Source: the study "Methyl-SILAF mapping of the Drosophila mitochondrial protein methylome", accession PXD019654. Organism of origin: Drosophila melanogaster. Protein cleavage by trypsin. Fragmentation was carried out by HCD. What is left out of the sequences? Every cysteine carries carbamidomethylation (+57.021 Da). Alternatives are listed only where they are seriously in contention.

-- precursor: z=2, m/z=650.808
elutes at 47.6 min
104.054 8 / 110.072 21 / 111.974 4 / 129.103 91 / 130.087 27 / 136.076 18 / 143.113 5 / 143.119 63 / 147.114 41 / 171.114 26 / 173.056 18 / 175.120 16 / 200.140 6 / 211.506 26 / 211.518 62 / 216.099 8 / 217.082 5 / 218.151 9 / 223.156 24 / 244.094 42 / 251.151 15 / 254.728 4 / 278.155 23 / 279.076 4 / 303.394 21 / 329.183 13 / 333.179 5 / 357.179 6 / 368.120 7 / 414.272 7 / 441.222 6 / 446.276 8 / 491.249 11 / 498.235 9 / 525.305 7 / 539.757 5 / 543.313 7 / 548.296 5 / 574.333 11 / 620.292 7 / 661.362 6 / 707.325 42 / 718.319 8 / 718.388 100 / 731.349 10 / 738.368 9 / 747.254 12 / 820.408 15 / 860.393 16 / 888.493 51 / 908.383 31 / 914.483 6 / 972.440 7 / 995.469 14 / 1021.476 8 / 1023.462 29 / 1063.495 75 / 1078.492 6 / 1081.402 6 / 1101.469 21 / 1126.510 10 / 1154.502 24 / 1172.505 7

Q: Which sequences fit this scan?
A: {"AKEMRDEYMK": "secure"}

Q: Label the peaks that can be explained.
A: Imm-M (104.054), y1-H2O (129.103), y1-NH3 (130.087), Imm-Y (136.076), y1 (147.114), b2 (200.140), y2 (278.155), b3 (329.183), b6-H2O++ (357.179), y3 (441.222), b6 (731.349), b7 (860.393), y7 (972.440), a8 (995.469), b8 (1023.462), y8 (1101.469), a9 (1126.510), b9 (1154.502)

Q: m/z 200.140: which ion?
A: Peak at m/z 200.140, assigned b2: the first 2 residues (AK), charge 1+.

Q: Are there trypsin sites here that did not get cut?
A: The number of missed sites is 2: after K2 and R5.